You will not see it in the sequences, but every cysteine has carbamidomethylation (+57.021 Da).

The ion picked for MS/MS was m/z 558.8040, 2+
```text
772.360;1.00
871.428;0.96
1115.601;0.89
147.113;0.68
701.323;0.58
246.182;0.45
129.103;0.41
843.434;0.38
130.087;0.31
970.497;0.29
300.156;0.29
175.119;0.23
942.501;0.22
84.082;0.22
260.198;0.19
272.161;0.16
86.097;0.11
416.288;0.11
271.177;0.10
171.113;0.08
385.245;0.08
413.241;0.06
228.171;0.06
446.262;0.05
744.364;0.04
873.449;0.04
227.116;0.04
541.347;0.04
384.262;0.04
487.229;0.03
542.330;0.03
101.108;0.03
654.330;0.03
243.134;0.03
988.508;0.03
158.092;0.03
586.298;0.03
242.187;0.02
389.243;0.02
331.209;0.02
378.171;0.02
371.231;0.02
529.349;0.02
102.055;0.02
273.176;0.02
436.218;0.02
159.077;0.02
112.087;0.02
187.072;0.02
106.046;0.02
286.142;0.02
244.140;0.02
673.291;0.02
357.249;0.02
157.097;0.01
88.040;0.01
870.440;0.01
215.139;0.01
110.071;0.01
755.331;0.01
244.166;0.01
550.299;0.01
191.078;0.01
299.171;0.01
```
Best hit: SRENVDAVVK
Confidence: 99%
Modifications: none; Molecular formula: C46H81N15O17; Calculated monoisotopic mass: 1115.5935 Da; Mass error: -0.0 ppm; Bonds covered: 7 of 9; Protein match: Ketoacyl reductase (actIII1, A0ABY3YSU2); Organism: Streptomyces rimosus; Residues whose order the peaks leave open: S1-R2, E3-N4
Fragment assignments: Imm-K-NH3 = 84.082, Imm-D = 88.040, Imm-K = 101.108, Imm-E = 102.055, Imm-R-NH3 = 112.087, y1-H2O = 129.103, y1-NH3 = 130.087, y1 = 147.113, internal DA-CO = 159.077, internal AV = 171.113, internal DA = 187.072, b2-NH3 = 227.116, y2-H2O = 228.171, b2 = 244.140, y2 = 246.182, internal VDA = 286.142, b7-NH3 2+ = 378.171, y4 = 416.288, b8 2+ = 436.218, b4 = 487.229, b5 = 586.298, b6 = 701.323, a7 = 744.364, b7-NH3 = 755.331, b7 = 772.360, a8 = 843.434, b8 = 871.428, a9 = 942.501, b9 = 970.497

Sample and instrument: The specimen is from Streptomyces rimosus subsp. rimosus. Sample conditions: material: cells. Digestion protease: trypsin. Acquired on Q Exactive HF. Processing: isotope clusters collapsed and converted to charge 1; other peaks left as measured.